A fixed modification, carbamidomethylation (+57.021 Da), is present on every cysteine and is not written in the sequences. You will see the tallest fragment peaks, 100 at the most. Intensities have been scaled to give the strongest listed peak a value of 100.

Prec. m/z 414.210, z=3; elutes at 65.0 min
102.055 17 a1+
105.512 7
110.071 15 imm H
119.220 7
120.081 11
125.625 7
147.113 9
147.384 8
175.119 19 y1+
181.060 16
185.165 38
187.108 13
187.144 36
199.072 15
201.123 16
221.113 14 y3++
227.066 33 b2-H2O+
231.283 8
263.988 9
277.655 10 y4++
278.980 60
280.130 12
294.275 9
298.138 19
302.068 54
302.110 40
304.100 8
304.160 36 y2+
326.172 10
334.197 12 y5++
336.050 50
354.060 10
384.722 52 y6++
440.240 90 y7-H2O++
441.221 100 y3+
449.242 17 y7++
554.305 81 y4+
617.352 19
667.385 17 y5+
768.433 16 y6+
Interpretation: EDVETLLHER 0.99
Chemical formula: C52H85N15O20
Calculated mass: 1239.6095 Da
Explained intensity: 52%
Protein match: Kinesin-like protein KIN-14M (KIN14M, P46864)
Neutral mass: 1239.608 Da

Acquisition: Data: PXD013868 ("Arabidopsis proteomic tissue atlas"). The sample is from Arabidopsis thaliana. The peptides result from digestion with trypsin. Note that the data were acquired on Q Exactive HF with HCD fragmentation.